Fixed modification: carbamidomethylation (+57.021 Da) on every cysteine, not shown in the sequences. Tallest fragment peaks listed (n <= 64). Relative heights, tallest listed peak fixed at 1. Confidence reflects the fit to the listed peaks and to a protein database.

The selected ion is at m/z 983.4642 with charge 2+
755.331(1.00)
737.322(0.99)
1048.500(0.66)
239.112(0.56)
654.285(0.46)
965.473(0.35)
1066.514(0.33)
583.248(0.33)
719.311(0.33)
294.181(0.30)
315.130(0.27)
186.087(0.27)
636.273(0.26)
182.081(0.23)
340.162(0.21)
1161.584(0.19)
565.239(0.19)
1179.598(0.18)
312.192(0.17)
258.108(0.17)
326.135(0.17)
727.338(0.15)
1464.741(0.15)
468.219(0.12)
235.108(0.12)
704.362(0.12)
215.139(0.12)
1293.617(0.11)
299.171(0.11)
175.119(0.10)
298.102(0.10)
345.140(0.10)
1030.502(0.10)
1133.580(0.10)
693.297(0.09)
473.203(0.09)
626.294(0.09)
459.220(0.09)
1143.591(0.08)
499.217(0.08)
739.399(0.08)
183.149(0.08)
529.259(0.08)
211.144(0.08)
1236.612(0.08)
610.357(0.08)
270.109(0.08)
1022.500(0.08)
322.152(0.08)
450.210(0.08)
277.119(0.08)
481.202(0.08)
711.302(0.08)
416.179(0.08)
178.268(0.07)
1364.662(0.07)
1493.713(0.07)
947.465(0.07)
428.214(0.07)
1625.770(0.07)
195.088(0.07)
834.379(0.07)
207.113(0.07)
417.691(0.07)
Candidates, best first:
* THTQDATPLTLGQEFSGY (99%)
Modified residues: none
Chemical formula: C86H128N22O31
Calculated mass: 1964.9116 Da
Precursor mass error: +1.1 ppm
Backbone bonds with an ion: 14 of 17
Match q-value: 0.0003
Measured neutral mass: 1964.914 Da
Fragment ions: 182.08 -> y1; 326.14 -> y3; 473.20 -> y4; 239.11 -> b2; 340.16 -> b3; 468.22 -> b4; 583.25 -> b5; 654.29 -> b6; 755.33 -> b7; 965.47 -> b9; 1066.51 -> b10; 1179.60 -> b11; 1236.61 -> b12; 1364.66 -> b13; 1493.71 -> b14; 322.15 -> b3-H2O; 450.21 -> b4-H2O; 565.24 -> b5-H2O; 636.27 -> b6-H2O; 737.32 -> b7-H2O; 834.38 -> b8-H2O; 947.47 -> b9-H2O; 1048.50 -> b10-H2O; 1161.58 -> b11-H2O; 727.34 -> a7; 183.15 -> internal PL-CO; 186.09 -> internal GQ; 207.11 -> internal FS-CO; 211.14 -> internal PL; 215.14 -> internal LT; 235.11 -> internal FS; 258.11 -> internal QE; 277.12 -> internal EF; 294.18 -> internal TPL-H2O; 299.17 -> internal LGQ; 312.19 -> internal TPL; 315.13 -> internal QDA; 345.14 -> internal TQD; 416.18 -> internal TQDA; 428.21 -> internal LGQE; 610.36 -> internal PLTLGQ

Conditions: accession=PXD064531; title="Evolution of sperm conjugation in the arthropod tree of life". Spermatostyles microdissected from seminal vesicles, sperm removed, solubilised in Laemmli buffer, separated by SDS-PAGE into 4 slices, in-gel trypsin digestion; nanoLC C18 90 min gradient on Orbitrap Fusion Lumos, data-dependent top-20 CID MS/MS. Sample conditions: organism: Cuerna striata; material: spermatostyles (pooled from several males); extract: SDS-PAGE gel slice, in-gel tryptic digest; fraction: gel slice 4. Digest: trypsin. What were the spectra measured on? Orbitrap Fusion Lumos.